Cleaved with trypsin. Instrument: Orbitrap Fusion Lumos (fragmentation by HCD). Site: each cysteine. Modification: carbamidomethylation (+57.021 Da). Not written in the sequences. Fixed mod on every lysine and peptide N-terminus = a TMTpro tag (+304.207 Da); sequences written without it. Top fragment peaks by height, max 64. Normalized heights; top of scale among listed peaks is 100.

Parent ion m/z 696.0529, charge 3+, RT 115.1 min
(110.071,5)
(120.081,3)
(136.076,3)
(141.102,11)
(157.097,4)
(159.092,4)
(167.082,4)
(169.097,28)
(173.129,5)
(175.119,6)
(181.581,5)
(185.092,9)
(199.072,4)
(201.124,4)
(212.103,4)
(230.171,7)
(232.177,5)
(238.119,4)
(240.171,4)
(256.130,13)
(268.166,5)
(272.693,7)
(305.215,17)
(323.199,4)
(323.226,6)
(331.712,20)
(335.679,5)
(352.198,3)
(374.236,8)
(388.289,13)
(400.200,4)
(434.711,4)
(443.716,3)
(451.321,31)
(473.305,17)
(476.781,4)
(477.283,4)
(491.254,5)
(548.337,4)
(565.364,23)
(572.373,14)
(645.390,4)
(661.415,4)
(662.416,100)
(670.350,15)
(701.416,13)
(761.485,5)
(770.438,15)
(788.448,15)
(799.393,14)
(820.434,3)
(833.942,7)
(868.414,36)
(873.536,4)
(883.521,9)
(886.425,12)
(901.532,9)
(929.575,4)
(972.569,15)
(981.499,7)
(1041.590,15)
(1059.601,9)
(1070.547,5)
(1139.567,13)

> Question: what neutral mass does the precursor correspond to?
M = (m/z − 1.00728) × 3 = 2085.137 Da.

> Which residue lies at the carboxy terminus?
Residue: lysine (K).

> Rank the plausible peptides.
{"S[Phospho]VVESIASPAVPNK": "confident"}

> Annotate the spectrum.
{"451.321": "y1", "565.364": "y2", "662.416": "y3", "331.712": "y3^2", "761.485": "y4", "929.575": "y6", "670.350": "b3", "799.393": "b4", "886.425": "b5", "1070.547": "b7", "548.337": "y2-NH3", "645.390": "y3-NH3", "323.199": "y3-NH3^2", "473.305": "b2-H3PO4", "572.373": "b3-H3PO4", "701.416": "b4-H3PO4", "788.448": "b5-H3PO4", "868.414": "b5-H2O", "901.532": "b6-H3PO4", "981.499": "b6-H2O", "972.569": "b7-H3PO4", "1059.601": "b8-H3PO4", "1139.567": "b8-H2O", "141.102": "PA-CO internal", "157.097": "SP-CO internal", "167.082": "SP-H2O internal", "169.097": "PA internal", "173.129": "SI-CO internal", "185.092": "SP internal", "201.124": "SI internal", "212.103": "PN internal", "238.119": "ASP-H2O internal", "256.130": "ASP internal", "268.166": "PAV internal", "305.215": "intact tag"}

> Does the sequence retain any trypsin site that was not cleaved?
No, none.

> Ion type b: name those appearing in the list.
b3, b4, b5 and b7.

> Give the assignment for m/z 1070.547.
What appears at m/z 1070.547 is b7, namely the first 7 residues (SVVESIA), charge 1+.

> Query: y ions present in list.
y1, y2, y3, y4 and y6.